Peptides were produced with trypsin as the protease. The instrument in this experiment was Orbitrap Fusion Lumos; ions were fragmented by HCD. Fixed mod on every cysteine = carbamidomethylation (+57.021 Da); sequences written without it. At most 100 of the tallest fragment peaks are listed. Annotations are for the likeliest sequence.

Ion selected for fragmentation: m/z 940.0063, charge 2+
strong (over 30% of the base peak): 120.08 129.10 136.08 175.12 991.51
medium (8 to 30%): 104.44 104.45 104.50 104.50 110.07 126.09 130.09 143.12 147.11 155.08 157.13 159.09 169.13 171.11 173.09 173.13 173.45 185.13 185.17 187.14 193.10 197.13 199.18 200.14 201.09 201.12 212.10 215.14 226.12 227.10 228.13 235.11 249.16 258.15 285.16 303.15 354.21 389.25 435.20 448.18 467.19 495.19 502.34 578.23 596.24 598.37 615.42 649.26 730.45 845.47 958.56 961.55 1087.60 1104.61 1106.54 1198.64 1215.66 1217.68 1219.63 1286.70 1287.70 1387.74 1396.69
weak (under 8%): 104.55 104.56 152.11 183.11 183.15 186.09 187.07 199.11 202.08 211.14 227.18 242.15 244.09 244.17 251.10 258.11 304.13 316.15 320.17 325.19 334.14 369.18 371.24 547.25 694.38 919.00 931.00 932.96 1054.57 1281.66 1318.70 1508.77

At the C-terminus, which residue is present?
Residue: arginine (R).

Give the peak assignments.
136.08 = imm. Y, 175.12 = y1, 303.15 = b2-NH3, 320.17 = b2, 354.21 = y3-NH3, 371.24 = y3, 435.20 = b3, 598.37 = y5, 931.00 = precursor-H2O^2, 1104.61 = y9, 1281.66 = b10, 1508.77 = b12

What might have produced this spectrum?
YRDNIIYTLENLPVR
Certainty: very high

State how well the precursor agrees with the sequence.
The calculated m/z comes out at 940.0072, for an error of -1.0 ppm.

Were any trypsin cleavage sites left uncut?
n = 1; after R2.

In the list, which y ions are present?
y1, y3, y5 and y9.